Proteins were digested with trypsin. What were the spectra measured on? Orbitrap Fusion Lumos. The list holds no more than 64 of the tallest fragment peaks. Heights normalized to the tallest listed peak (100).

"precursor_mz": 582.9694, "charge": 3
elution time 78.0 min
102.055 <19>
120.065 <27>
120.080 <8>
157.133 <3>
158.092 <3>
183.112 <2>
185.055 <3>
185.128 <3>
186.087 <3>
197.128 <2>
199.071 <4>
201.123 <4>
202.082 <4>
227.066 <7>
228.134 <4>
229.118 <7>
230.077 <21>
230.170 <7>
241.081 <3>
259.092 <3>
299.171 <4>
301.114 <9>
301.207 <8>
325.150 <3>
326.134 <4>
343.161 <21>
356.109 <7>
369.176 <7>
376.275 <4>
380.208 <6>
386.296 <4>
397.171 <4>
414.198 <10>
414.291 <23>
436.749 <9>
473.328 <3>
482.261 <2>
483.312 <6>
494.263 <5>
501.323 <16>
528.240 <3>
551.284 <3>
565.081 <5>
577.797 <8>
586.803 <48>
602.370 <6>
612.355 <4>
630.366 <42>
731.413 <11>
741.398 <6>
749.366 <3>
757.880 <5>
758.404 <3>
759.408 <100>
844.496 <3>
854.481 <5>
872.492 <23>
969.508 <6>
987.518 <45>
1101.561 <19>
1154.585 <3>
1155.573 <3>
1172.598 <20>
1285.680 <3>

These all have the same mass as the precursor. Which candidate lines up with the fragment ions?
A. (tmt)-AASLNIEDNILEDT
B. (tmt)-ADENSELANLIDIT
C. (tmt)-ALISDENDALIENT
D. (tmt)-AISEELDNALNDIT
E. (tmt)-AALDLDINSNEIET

(tmt)-AISEELDNALNDIT, candidate D.

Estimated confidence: confident, 99%
Interpreted peaks: {"102.055": "y1-H2O", "120.065": "y1", "157.133": "internal AL-CO", "158.092": "internal NA-CO", "183.112": "internal IS-H2O", "185.128": "internal AL", "186.087": "internal NA", "201.123": "internal IS", "202.082": "internal DN-CO", "228.134": "internal LN", "229.118": "internal LD", "230.077": "internal DN", "230.170": "cleaved tag", "241.081": "internal EE-H2O", "259.092": "internal EE", "299.171": "internal NAL", "301.114": "internal DNA", "301.207": "b1", "343.161": "internal LDN", "386.296": "a2", "414.198": "internal LDNA", "414.291": "b2", "473.328": "a3", "483.312": "b3-H2O", "501.323": "b3", "602.370": "a4", "612.355": "b4-H2O", "630.366": "b4", "731.413": "a5", "741.398": "b5-H2O", "759.408": "b5", "844.496": "a6", "854.481": "b6-H2O", "872.492": "b6", "969.508": "b7-H2O", "987.518": "b7", "1101.561": "b8", "1154.585": "b9-H2O", "1155.573": "b9-NH3", "1172.598": "b9", "1285.680": "b10"}